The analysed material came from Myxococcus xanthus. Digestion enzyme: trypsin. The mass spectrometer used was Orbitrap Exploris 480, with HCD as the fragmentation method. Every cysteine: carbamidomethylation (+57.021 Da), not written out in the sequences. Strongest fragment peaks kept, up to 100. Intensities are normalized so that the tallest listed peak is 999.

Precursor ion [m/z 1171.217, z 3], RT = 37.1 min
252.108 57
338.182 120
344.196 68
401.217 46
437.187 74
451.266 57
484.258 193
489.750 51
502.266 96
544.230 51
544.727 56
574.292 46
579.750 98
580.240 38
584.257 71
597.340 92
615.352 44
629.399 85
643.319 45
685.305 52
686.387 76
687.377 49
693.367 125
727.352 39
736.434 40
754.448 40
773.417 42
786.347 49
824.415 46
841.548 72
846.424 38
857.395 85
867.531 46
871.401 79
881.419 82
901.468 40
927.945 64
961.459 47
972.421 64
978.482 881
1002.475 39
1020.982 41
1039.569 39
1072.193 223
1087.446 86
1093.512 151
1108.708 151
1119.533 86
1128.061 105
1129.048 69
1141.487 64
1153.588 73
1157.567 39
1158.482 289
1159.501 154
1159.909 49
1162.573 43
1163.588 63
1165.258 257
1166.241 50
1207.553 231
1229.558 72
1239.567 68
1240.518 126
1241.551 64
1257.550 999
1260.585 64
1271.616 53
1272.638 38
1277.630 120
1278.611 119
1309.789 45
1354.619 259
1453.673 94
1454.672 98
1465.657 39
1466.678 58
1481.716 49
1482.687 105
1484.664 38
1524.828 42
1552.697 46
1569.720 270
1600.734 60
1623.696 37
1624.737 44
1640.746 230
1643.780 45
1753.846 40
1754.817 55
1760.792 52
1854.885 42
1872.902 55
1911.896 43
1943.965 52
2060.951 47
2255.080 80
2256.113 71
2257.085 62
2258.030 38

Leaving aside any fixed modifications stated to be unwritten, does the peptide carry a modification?
No, none.

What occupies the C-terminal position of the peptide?
Arginine (R).

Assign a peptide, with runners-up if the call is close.
NHNAFTTADDAVPVFGTIASQFNDPGMNQLYR
Confidence in the match: 99%

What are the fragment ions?
252.108 (b2) | 338.182 (y2) | 344.196 (PVF internal) | 401.217 (PVFG internal) | 437.187 (b4) | 451.266 (y3) | 489.750 (y8 2+) | 502.266 (PVFGT internal) | 544.230 (b10 2+) | 544.727 (b10 2+ isotope) | 579.750 (b11 2+) | 584.257 (b5) | 615.352 (PVFGTI internal) | 685.305 (b6) | 693.367 (y5) | 727.352 (b14 2+) | 786.347 (b7) | 824.415 (y6) | 857.395 (b8) | 871.401 (b17-NH3 2+) | 881.419 (y7) | 927.945 (y16 2+) | 961.459 (y8-NH3) | 972.421 (b9) | 978.482 (y8) | 1020.982 (y18-H2O 2+) | 1087.446 (b10) | 1093.512 (y9) | 1119.533 (y20-NH3 2+) | 1128.061 (y20 2+) | 1158.482 (b11) | 1207.553 (y10) | 1229.558 (a12) | 1240.518 (b12-NH3) | 1257.550 (b12) | 1354.619 (b13) | 1453.673 (b14) | 1454.672 (b14 isotope) | 1465.657 (y12-NH3) | 1482.687 (y12) | 1552.697 (y13-NH3) | 1569.720 (y13) | 1600.734 (b15) | 1623.696 (y14-NH3) | 1640.746 (y14) | 1753.846 (y15) | 1854.885 (y16) | 1911.896 (y17) | 2255.080 (y20)

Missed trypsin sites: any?
None were missed.

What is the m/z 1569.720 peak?
m/z 1569.720 is assigned as y13, that is, the last 13 residues (SQFNDPGMNQLYR), charge 1+.

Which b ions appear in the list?
b2, b4, b5, b6, b7, b8, b9, b10, b11, b12, b13, b14 and b15.